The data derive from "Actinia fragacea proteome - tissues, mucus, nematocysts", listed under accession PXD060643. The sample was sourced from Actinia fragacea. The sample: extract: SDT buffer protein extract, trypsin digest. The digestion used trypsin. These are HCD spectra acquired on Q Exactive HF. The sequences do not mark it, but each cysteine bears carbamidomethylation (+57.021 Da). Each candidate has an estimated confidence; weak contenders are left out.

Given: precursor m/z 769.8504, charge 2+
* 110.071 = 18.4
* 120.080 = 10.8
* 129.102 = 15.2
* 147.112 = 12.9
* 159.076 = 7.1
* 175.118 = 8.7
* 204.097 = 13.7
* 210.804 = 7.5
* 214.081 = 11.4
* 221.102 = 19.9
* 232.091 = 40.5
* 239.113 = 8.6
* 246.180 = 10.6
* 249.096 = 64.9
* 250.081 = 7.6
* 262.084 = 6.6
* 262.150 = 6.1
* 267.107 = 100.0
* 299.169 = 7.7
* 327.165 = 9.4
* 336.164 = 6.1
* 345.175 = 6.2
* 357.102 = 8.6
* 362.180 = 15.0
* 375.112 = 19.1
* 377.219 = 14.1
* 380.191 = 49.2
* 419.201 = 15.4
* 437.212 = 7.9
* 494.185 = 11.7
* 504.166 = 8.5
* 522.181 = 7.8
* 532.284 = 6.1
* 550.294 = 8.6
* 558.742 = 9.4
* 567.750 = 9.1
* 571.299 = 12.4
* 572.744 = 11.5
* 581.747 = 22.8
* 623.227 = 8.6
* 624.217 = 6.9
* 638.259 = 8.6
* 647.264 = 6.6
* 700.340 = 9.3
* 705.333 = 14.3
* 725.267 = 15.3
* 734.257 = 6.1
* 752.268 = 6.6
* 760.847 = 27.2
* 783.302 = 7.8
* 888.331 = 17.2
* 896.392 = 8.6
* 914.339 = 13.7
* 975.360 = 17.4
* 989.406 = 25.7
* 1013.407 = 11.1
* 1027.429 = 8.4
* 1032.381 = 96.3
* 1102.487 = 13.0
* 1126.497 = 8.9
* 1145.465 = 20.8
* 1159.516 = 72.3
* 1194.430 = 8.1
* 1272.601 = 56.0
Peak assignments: 147.112: y1 +K, 246.180: y2 +V, 377.219: y3 +M, 571.299: y5 +GH, 700.340: y6 +E, 989.406: y8 +CE, 1102.487: y9 +L, 1159.516: y10 +G, 1272.601: y11 +L, 705.333: y12²⁺ +H, 267.107: b2 +EH, 380.191: b3 +L, 437.212: b4 +G, 550.294: b5 +L, 581.747: b10²⁺, 647.264: b11²⁺ +M, 129.102: y1-H2O, 249.096: b2-H2O, 362.180: b3-H2O, 419.201: b4-H2O, 532.284: b5-H2O, 572.744: b10-H2O²⁺, 638.259: b11-H2O²⁺, 239.113: a2, 760.847: precursor-H2O²⁺, 110.071: imm(H)
Match: EHLGLCEEGHMVK (prob. 0.90)
Modified residues: only the fixed ones | Elemental formula: C64H103N19O21S2 | Monoisotopic mass: 1537.7017 Da | Matched intensity: 55% | Cleavages seen: 10 of 12 | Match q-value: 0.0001 | Protein match: Protein LONG AFTER FAR-RED 3-like (LOC116297301, A0A6P8I8H4) | Position in protein: 432-444 | Measured neutral mass: 1537.686 Da | Residues whose order the peaks leave open: C6-E7, G9-H10